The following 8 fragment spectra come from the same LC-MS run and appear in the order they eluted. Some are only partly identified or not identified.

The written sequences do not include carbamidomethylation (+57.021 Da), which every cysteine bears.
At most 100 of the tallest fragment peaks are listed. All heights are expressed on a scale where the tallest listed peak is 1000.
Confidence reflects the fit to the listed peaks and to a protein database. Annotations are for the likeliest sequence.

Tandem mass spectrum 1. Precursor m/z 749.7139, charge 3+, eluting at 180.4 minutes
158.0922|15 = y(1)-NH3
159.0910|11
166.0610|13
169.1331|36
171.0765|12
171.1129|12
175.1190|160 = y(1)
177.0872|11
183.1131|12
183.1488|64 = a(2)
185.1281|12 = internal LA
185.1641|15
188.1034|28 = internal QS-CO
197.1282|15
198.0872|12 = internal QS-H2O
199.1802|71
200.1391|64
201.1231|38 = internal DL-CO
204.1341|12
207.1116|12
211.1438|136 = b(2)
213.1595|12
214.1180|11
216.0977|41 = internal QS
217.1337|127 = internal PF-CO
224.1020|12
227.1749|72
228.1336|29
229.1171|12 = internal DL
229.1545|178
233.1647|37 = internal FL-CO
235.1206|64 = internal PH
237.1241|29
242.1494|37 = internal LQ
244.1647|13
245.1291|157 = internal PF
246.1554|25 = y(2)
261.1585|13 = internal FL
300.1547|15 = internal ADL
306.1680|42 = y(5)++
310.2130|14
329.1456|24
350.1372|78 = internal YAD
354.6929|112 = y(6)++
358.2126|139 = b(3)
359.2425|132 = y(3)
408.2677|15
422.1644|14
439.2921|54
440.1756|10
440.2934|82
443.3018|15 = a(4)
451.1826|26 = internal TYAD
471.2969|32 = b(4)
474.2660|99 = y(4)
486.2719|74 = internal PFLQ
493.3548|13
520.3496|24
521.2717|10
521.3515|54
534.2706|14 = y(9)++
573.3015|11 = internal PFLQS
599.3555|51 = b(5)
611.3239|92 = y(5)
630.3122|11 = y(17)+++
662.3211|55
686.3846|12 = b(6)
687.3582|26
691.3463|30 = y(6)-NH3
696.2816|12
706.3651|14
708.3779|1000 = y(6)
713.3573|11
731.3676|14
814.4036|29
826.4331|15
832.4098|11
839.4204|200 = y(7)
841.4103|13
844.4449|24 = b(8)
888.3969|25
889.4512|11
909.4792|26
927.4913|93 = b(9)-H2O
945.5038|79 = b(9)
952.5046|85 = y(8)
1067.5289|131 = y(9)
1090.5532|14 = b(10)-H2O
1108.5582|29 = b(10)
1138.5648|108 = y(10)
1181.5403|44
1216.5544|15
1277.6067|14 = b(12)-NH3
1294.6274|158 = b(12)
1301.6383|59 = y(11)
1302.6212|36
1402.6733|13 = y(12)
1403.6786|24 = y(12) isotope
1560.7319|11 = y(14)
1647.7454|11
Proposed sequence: IPFLQSGTTYADLMPHDLAR picked at isotope +1
Estimated confidence: confident
Modified residues: none; Monoisotopic mass: 2245.1201 Da; Neutral mass: 2246.120 Da (M+1 peak); Residues the ladder does not order: I1-P2, G7-T8

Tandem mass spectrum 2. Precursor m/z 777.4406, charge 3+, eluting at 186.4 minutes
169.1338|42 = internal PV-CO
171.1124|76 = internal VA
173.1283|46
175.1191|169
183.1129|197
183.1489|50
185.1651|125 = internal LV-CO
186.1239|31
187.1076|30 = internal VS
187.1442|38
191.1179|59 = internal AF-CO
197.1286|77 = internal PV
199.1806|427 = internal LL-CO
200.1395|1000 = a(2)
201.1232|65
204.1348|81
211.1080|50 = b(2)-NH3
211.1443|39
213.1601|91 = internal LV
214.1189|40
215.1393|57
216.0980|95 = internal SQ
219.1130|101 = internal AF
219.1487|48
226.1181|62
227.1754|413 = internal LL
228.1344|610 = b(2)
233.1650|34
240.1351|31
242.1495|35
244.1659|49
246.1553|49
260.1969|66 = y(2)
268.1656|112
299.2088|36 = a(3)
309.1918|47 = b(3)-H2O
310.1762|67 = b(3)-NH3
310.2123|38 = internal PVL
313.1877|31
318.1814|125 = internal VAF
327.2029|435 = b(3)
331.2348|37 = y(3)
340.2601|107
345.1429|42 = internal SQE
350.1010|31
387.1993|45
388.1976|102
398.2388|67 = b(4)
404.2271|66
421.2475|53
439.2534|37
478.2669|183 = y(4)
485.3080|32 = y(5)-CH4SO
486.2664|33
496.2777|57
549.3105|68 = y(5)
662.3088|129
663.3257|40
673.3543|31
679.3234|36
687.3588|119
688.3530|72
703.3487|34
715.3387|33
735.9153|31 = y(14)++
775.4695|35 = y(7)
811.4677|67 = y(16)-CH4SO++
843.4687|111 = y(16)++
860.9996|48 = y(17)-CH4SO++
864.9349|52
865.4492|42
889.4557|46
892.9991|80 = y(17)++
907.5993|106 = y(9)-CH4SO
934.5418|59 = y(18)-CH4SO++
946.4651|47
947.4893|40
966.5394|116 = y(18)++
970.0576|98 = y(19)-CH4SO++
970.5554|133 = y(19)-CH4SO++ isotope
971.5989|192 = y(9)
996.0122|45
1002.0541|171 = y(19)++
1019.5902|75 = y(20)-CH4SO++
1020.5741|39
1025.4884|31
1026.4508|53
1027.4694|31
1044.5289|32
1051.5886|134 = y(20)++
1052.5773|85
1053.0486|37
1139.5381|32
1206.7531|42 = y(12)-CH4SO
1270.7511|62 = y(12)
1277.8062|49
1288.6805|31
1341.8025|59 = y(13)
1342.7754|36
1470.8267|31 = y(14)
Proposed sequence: NLVAFVSQEAGNKPVLLAM(+15.99)ALK picked at isotope +1
Estimated confidence: confident
Modified residues: oxidation on M19; Monoisotopic mass: 2328.2875 Da; Neutral mass: 2329.300 Da (M+1 peak); Residues the ladder does not order: N1-L2, S7-Q8, G11-K13, P14-V15, L21-K22

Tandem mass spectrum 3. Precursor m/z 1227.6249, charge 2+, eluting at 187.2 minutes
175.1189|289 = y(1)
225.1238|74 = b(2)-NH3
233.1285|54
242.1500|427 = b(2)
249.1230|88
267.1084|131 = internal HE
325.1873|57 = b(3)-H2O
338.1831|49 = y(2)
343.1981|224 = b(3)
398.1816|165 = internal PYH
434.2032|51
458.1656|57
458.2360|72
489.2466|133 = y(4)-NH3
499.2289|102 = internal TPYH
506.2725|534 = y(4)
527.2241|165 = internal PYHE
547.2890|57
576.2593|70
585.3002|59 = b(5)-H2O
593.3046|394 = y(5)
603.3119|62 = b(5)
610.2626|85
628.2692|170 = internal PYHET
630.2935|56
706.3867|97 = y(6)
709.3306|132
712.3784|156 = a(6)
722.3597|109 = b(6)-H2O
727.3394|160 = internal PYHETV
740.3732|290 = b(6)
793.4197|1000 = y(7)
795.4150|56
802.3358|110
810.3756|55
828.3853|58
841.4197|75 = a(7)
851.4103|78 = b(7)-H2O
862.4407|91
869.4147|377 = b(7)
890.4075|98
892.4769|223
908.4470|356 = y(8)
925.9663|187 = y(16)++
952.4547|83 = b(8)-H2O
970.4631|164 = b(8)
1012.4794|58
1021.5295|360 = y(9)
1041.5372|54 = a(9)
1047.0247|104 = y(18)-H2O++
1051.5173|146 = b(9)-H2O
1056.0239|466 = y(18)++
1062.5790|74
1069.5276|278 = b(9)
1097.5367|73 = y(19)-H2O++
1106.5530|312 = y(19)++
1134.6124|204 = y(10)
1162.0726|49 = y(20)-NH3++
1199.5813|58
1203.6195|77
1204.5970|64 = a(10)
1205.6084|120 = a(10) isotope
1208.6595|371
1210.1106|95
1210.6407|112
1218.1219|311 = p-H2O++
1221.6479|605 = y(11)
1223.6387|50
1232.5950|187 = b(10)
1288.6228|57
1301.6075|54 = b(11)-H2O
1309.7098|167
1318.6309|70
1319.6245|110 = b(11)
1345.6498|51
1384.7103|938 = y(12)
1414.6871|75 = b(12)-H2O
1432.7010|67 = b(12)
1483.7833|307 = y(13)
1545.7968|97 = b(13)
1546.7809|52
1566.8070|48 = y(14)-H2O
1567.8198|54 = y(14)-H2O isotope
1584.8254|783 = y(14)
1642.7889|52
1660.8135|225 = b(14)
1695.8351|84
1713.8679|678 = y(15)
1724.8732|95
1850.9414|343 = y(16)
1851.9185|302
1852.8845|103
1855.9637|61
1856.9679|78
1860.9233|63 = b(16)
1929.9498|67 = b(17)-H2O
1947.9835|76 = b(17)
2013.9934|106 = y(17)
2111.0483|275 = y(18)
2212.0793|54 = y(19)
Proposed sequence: LQTPYHETVYSLLDSLSPAYR picked at isotope +1
Estimated confidence: confident
Modified residues: none; Monoisotopic mass: 2452.2274 Da; Protein: GSK3B interacting protein (GSKIP, A0A674HI87); Neutral mass: 2453.235 Da (M+1 peak); Residues the ladder does not order: L1-Q2, P18-A19

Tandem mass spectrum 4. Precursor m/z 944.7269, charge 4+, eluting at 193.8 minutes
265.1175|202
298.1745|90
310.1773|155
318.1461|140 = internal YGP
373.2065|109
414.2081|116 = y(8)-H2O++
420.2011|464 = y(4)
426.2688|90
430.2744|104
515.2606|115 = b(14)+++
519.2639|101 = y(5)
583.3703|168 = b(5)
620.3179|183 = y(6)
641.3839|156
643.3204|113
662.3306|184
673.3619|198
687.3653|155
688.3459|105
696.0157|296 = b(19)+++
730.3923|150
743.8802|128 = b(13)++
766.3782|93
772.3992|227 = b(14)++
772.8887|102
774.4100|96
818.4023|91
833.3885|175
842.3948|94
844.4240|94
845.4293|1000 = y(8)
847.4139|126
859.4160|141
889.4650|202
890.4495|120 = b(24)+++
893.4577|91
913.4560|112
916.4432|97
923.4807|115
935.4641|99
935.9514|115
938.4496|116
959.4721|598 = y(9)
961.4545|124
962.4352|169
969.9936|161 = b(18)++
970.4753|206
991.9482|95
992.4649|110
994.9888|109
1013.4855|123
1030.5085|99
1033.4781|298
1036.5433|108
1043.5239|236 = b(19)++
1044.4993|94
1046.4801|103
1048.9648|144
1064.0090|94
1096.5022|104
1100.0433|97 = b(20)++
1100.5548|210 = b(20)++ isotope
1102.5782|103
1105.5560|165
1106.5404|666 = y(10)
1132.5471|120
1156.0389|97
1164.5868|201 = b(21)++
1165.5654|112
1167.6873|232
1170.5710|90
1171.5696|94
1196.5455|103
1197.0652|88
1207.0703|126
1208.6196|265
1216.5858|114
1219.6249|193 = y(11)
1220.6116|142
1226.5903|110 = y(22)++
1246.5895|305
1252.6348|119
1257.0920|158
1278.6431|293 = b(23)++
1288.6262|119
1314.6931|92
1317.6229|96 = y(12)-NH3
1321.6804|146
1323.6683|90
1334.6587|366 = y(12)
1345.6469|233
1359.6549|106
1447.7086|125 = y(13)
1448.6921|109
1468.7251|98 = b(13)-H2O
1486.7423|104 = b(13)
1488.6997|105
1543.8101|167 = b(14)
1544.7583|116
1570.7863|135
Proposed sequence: RLNAKPQDLTDAYGPPSNFLEIDIFNPQTVGMGR picked at isotope +1
Estimated confidence: probable
Modified residues: none; Monoisotopic mass: 3773.8835 Da; Protein: Sorting nexin 12 (LOC105759174, H0ZAA4); Neutral mass: 3774.878 Da (M+1 peak); Residues the ladder does not order: R1-K5, P6-A12, P15-N18, P27-Q28, G31-R34

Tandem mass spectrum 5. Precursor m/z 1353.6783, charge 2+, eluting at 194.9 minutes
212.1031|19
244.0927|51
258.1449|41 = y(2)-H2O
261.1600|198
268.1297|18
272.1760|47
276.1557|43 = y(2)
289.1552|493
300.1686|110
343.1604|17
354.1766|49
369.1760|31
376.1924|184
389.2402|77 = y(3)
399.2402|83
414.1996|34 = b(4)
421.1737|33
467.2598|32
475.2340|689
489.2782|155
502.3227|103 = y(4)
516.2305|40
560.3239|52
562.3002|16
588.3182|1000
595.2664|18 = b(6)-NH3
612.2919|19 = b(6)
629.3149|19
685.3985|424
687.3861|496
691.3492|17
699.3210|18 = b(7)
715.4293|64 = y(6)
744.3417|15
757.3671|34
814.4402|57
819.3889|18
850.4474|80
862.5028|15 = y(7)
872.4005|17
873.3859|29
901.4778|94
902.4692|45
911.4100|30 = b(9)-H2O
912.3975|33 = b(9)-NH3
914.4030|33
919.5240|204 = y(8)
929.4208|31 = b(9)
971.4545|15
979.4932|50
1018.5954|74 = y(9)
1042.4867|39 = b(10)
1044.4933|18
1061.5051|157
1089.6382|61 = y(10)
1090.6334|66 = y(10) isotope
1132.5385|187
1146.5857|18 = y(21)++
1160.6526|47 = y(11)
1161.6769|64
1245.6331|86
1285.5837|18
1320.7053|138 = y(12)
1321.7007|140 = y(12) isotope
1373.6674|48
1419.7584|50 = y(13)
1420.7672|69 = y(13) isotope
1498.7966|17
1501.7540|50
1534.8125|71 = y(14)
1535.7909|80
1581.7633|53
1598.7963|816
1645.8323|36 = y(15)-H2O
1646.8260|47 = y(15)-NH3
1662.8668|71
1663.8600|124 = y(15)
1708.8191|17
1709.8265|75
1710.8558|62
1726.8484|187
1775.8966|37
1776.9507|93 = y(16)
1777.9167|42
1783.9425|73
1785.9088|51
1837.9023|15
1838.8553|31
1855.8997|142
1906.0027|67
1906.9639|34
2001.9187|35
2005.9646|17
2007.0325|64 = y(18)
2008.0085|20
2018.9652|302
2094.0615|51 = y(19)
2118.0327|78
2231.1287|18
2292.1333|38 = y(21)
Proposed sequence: AVENPTSTEIQ(+0.98)DVCAAVGFNVLLEK picked at isotope +1
Estimated confidence: likely
Other contenders: AVENPTSTEIQDVCAAVGFNVLLEK picked at isotope +2 - unlikely
A deamidated peptide is hard to tell from a heavier isotope of the unmodified one.
Neutral mass: 2705.342 Da (M+1 peak)

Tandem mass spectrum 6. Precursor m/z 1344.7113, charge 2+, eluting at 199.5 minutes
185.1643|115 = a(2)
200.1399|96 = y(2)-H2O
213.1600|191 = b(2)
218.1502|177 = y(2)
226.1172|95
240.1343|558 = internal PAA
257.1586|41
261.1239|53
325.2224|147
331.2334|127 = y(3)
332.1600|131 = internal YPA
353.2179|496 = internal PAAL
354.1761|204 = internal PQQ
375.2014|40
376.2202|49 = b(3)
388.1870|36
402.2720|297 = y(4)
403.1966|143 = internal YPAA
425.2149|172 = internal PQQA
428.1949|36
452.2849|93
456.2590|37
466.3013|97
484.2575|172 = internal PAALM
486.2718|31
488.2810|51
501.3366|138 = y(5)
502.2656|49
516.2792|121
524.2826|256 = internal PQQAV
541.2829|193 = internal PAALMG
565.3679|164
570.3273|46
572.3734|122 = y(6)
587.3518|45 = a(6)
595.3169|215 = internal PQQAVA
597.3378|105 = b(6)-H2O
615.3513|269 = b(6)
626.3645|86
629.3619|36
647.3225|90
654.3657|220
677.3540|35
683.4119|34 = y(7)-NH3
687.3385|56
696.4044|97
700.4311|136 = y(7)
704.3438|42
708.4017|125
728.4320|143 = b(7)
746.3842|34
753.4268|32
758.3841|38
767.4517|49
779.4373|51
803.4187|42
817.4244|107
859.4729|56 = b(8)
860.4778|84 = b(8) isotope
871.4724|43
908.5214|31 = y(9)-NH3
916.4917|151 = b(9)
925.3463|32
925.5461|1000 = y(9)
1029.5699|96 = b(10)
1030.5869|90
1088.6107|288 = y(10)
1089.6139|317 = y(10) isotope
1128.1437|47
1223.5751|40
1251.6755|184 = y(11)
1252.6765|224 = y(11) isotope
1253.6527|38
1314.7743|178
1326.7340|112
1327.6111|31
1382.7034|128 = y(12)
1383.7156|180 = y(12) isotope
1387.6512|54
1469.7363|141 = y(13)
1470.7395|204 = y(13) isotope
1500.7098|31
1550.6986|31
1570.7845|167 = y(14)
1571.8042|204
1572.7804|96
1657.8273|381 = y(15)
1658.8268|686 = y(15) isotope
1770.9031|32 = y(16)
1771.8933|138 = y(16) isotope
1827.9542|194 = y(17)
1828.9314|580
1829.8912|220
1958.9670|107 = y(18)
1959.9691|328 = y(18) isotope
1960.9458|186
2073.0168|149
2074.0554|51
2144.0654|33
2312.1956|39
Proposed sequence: LVYPAALMGISTSMYYPQQAVAIAK picked at isotope +2
Estimated confidence: confident
Modified residues: none; Monoisotopic mass: 2685.3910 Da; Protein: MICOS complex subunit (APOO, H0ZA96); Neutral mass: 2687.408 Da (M+2 peak); Residues the ladder does not order: L1-V2, P4-A6, P17-Q18, A24-K25

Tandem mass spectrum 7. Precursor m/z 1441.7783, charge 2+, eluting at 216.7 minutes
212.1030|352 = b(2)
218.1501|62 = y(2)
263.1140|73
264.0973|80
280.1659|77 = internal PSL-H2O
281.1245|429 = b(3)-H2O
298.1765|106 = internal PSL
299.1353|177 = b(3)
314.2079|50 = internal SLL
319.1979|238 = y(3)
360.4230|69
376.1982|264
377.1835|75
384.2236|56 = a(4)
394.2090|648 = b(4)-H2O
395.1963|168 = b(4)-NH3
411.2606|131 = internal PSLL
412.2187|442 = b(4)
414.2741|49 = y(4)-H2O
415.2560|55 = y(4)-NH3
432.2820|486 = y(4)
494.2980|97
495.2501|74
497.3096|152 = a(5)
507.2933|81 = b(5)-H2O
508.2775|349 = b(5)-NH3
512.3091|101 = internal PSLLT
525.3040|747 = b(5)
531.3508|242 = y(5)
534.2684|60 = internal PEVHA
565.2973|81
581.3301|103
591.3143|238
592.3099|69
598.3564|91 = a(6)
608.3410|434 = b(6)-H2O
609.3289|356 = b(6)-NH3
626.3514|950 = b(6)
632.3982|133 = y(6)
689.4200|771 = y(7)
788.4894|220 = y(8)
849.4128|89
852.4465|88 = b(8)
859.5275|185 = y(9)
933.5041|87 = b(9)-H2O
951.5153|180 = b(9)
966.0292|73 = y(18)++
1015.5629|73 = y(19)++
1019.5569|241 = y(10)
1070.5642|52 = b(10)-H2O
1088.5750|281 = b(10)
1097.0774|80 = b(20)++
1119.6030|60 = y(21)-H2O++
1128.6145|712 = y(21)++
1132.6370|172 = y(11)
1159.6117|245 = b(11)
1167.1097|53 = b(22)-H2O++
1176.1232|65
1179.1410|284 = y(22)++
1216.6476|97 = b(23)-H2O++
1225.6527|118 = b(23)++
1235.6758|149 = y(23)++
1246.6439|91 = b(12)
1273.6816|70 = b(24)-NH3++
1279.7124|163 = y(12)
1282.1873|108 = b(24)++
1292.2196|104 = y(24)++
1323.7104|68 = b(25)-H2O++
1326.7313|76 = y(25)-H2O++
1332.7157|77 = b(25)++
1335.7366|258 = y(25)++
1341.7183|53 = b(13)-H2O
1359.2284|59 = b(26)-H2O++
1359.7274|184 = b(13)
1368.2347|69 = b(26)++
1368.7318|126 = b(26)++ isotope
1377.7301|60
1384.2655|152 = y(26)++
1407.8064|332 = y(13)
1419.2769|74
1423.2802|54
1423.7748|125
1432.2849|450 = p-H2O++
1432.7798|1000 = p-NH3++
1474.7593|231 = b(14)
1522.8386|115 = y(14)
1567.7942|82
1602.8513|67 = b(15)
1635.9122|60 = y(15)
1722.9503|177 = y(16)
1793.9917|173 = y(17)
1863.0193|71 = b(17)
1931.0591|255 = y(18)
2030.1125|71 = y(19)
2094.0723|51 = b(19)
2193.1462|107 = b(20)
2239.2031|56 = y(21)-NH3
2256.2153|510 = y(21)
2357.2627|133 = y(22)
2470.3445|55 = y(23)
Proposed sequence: NPSLLTPEVHASLDKFLCAVGTVLTAK picked at isotope +1
Estimated confidence: confident
Modified residues: only the fixed ones; Monoisotopic mass: 2880.5419 Da; Protein: Hemoglobin alpha, subunit A (HBAA, B5G3P7); Neutral mass: 2881.542 Da (M+1 peak); Residues the ladder does not order: P7-E8

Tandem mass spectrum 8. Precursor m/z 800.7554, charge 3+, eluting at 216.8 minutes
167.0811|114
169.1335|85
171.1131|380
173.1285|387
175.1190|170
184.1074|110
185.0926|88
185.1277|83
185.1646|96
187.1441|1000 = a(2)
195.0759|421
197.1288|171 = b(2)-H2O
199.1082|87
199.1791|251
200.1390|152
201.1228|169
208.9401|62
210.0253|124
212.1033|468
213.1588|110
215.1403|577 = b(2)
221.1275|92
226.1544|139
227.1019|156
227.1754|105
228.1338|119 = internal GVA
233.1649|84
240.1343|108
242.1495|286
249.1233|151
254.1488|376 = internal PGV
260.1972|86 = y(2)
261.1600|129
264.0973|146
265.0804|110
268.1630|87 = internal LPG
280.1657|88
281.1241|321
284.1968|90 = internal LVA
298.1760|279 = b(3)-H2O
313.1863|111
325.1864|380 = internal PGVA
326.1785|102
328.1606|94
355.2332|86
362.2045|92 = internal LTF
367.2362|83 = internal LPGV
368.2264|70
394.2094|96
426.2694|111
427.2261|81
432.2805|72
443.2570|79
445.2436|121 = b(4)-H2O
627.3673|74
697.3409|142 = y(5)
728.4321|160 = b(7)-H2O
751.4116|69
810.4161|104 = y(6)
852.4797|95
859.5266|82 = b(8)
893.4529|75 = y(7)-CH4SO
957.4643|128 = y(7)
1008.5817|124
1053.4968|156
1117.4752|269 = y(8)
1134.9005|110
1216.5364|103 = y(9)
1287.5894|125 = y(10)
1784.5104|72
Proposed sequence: TLTFLVALPGVAVCM(+15.99)LNCYLK picked at isotope +1
Estimated confidence: probable
Modified residues: oxidation on M15; Monoisotopic mass: 2398.2463 Da; Neutral mass: 2399.244 Da (M+1 peak); Residues the ladder does not order: T1-L2, T3-L8, P9-V11, N17-Y19, L20-K21

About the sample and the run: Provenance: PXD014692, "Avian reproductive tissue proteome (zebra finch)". Biological source: Taeniopygia guttata. Sample details: run type: fraction series; extract: RIPA buffer protein extract, SDS-PAGE in-gel tryptic digest. Digestion enzyme: trypsin. Tandem mass spectra were obtained on Q Exactive by means of HCD fragmentation.